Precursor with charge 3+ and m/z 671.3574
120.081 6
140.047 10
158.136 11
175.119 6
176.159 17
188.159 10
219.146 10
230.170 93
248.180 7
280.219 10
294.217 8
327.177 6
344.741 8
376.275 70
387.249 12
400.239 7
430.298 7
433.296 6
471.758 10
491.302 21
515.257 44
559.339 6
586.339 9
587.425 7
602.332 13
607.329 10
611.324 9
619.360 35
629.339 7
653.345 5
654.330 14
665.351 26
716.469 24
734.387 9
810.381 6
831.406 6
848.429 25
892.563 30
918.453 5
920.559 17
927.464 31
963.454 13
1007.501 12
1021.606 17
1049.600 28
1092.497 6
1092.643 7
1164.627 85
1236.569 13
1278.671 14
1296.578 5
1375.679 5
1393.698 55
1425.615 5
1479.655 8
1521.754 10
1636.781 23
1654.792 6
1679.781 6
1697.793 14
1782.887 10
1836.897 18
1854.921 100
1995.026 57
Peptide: [TMT6plex]-K[TMT6plex]EGFEDNDQDK[TMT6plex]
Confidence: 0.99
Molecular formula: C78[13C]12H141N18[15N]3O30; Monoisotopic mass: 2011.0467 Da; Error: +1.8 ppm; Matched intensity: 56%; Bonds covered: 10 of 10; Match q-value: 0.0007; Protein: EGF-like domain-containing protein (NEMVEDRAFT_v1g80370, A7RGE4); Organism: Nematostella vectensis; Peptide ends: one end was not made by the enzyme
Ions assigned:
immonium F 120.081
cleaved tag 230.170
b1^2 294.217
y1 376.275
b3^2 387.249
y2 491.302
b1 587.425
y3-NH3 602.332
y3 619.360
precursor-H2O^3 665.351
b2 716.469
y4 734.387
b10-NH3^2 810.381
y5-NH3 831.406
y5 848.429
a4 892.563
b4 920.559
y6 963.454
a5 1021.606
b5 1049.600
y7 1092.497
b6 1164.627
b7 1278.671
y9 1296.578
b8-H2O 1375.679
b8 1393.698
b9 1521.754
b10 1636.781

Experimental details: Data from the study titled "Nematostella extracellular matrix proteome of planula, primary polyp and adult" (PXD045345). Sample organism: Nematostella vectensis. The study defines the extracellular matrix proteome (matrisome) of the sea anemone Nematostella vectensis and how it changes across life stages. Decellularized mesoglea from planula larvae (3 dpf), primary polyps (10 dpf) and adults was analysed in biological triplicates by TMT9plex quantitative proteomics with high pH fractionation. Experimental condition: material: decellularized mesoglea (extracellular matrix). Digestion protease: trypsin. Instrument of acquisition: Q Exactive.